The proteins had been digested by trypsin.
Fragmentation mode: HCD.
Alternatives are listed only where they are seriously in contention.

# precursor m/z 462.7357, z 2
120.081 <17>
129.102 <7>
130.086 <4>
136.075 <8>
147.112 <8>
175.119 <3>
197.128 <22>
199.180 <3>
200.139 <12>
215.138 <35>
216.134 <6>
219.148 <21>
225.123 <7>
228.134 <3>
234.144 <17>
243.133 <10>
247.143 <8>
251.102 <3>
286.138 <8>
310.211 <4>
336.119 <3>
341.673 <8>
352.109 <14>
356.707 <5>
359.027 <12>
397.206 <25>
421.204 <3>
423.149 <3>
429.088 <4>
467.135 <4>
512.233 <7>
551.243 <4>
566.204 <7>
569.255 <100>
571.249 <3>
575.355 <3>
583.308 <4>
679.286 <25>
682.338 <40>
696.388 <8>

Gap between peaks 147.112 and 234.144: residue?
With a residue mass of 87.032, serine (S) matches the gap of 87.032.

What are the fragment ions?
mz,ion
147.112,y(1)
234.144,y(2)
397.206,y(3)
512.233,y(4)
569.255,y(5)
682.338,y(6)
341.673,y(6)++
243.133,b(2)
129.102,y(1)-H2O
130.086,y(1)-NH3
216.134,y(2)-H2O
551.243,y(5)-H2O
225.123,b(2)-H2O
215.138,a(2)
251.102,int(YS)
286.138,int(IGD)
336.119,int(GDY)
423.149,int(GDYS)
136.075,imm. Y

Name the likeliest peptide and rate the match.
1) ELIGDYSK: 0.99

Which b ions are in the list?
b2.